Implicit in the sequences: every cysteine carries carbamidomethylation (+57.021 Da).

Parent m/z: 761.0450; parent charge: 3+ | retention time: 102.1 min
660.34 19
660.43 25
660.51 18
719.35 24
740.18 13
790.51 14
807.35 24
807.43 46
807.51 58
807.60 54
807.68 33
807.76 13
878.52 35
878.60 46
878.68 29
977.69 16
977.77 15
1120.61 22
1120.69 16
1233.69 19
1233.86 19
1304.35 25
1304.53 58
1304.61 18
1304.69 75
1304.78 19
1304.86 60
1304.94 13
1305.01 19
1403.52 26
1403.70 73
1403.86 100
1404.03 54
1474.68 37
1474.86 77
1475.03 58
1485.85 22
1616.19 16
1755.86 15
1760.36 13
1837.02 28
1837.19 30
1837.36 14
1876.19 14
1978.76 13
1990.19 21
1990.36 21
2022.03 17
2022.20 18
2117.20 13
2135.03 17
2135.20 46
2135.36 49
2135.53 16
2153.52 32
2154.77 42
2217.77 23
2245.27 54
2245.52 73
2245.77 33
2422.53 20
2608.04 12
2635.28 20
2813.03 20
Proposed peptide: SGETEDTTIADLAVAFNTGQIK
Match probability: 0.90
Theoretical neutral mass: 2280.1121 Da | Intensity explained: 29% | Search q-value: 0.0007 | Protein match: Enolase (eno, Q6MTZ2) | Measured neutral mass: 2280.113 Da
Peak identities:
1403.86 → b14
1474.86 → b15
1304.69 → b13
807.51 → y7
2135.36 → b21
878.60 → y8
1837.19 → b18
660.43 → y6
1120.61 → b11
1990.19 → y19-H2O
1233.86 → b12
2022.20 → b20
977.69 → y9
790.51 → y7-NH3
2117.20 → b21-H2O

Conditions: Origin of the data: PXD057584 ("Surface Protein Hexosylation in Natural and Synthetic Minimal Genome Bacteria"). The study covers Mycoplasmoides genitalium G37 and Mycoplasma mycoides subsp. capri str. GM12. Sample details: strain: JCVI-Syn3A; material: membrane-enriched cell fraction; genotype: synthetic minimal genome; medium: SP4 medium with 3 mg/mL maltose; time: stationary phase; extract: trypsin/Lys-C digest, C18 cleanup. Digested with trypsin. Instrument | LTQ Orbitrap Velos Pro. Expect fragment mass errors of up to 0.5 m/z.